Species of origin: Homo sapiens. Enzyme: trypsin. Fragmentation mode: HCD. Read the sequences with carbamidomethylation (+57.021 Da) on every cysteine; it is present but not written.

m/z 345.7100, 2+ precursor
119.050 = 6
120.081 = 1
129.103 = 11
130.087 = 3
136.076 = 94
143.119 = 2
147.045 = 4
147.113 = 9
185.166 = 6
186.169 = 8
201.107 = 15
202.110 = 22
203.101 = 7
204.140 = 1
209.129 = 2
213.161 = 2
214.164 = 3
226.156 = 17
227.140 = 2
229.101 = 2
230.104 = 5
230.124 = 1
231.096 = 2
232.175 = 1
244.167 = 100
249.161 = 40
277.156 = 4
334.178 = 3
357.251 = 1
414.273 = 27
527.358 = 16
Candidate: YLGIPK (90%)
Modified residues: none
Precursor error: -8.3 ppm
Intensity explained: 79%
Backbone bonds with an ion: 5 of 5
From protein: Protein-arginine deiminase type-1 (PADI1, Q9ULC6)
Organism: Homo sapiens
Neutral mass: 689.405 Da
Order taken from the database: none
Annotation: 129.10 y1-H2O, 130.09 y1-NH3, 136.08 immonium Y, 147.11 y1, 226.16 y2-H2O, 227.14 y2-NH3, 244.17 y2, 249.16 a2, 277.16 b2, 334.18 b3, 357.25 y3, 414.27 y4, 527.36 y5